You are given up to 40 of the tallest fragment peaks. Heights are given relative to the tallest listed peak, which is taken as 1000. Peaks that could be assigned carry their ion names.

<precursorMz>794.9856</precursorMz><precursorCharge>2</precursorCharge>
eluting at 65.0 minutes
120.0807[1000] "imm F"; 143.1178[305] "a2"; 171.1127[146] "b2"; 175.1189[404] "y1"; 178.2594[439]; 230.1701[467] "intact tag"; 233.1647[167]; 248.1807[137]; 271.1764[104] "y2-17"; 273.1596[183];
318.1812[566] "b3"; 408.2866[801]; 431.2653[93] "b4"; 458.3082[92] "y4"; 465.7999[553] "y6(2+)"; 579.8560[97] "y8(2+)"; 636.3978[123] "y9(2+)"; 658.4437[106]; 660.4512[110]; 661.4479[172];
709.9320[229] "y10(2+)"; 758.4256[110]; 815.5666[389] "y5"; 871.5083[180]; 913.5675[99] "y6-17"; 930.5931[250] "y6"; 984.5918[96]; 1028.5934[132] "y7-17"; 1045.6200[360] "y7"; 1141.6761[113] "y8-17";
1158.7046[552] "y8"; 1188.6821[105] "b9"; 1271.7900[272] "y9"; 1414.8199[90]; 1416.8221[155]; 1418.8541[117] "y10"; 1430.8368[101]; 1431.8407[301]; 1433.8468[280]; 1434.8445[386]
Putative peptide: GLFIIDDK[TMT6plex]GILR
Assignment confidence: 99%
PTMs: a TMT 6/10/11-plex tag on K8; Chemical formula: C71[13C]4H126N17[15N]O19; Theoretical neutral mass: 1587.9551 Da; Mass error: +1.0 ppm; Bond coverage: 9 of 11; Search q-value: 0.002; Order not fixed by the main ion series: G1-L2

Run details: Origin (species): Cricetulus griseus. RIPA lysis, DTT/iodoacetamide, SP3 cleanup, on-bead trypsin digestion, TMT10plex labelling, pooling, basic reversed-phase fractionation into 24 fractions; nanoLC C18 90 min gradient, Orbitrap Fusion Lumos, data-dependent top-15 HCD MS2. Experimental condition: tmt channels: CHO-K1-IgG cells, CHL-YN-IgG cells, lung tissue (triplicates); fraction: 12. The sample was digested using trypsin. Instrument: Orbitrap Fusion Lumos (fragmentation by HCD).